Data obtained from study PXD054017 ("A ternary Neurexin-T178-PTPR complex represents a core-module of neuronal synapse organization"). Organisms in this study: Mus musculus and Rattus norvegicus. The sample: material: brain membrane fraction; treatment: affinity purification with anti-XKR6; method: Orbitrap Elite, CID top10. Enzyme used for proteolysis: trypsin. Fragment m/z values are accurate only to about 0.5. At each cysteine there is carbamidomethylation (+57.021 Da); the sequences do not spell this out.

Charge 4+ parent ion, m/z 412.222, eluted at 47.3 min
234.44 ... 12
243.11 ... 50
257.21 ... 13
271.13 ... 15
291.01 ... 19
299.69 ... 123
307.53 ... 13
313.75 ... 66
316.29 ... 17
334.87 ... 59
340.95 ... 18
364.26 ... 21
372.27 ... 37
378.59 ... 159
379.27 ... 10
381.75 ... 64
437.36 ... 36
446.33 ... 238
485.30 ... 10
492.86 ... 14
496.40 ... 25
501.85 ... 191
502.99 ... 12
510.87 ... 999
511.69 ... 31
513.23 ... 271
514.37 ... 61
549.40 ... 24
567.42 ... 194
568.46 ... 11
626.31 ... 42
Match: NRELLEEMQSLRK 99%
Calculated mass: 1644.8617 Da
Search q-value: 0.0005
Species: Mus musculus
Peak identities:
381.75  y6^2
446.33  y7^2
510.87  y8^2
567.42  y9^2
513.23  b4
626.31  b5
313.75  b5^2
437.36  y7-H2O^2
501.85  y8-H2O^2
243.11  a2
372.27  a3
378.59  b6^2 or y9^3
514.37  b4 isotope